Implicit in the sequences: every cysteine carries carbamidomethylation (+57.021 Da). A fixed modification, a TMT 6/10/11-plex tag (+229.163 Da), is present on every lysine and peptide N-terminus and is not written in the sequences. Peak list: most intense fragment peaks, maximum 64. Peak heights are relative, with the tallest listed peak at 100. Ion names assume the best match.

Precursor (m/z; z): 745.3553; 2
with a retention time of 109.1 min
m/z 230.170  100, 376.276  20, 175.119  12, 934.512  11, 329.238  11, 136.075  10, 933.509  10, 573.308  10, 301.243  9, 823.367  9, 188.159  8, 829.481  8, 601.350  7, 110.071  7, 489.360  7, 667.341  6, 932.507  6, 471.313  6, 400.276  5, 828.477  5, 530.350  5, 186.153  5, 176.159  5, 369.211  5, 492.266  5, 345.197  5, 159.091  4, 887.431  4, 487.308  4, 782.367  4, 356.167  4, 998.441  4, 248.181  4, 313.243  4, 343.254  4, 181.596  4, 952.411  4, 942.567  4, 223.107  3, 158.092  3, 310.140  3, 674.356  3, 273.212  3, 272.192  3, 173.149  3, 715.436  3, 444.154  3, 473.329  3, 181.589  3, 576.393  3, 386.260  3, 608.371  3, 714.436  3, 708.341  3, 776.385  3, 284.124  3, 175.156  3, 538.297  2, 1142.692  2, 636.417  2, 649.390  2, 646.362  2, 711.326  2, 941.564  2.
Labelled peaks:
ion	m/z
y1 +R	175.119
y4 +LSY	538.297
y5 +E	667.341
y6 +D	782.367
y8 +TD	998.441
b2 +FD	492.266
b4 +TD	708.341
b5 +D	823.367
b6 +E	952.411
y1-NH3	158.092
imm. Y	136.075
intact tag	230.170
Match: FDTDDELSYR
Reliability: fairly high
Also possible: none close
Modifications: only the fixed ones; Elemental formula: C62[13C]4H97N14[15N]O24; Mass error: +1.7 ppm; Explained intensity: 39%; Bond coverage: 5 of 9; Measured neutral mass: 1488.696 Da; Residues the ladder does not order: F1-D2, T3-D4, L7-Y9

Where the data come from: The specimen is from Sus scrofa domesticus. Sample conditions: material: lung tissue; tmt mix: control and hydrogen sulfide inhalation lung samples; fraction: fraction 4. The protein sample was treated with trypsin for digestion. The instrument in this experiment was Orbitrap Fusion Lumos; ions were fragmented by HCD.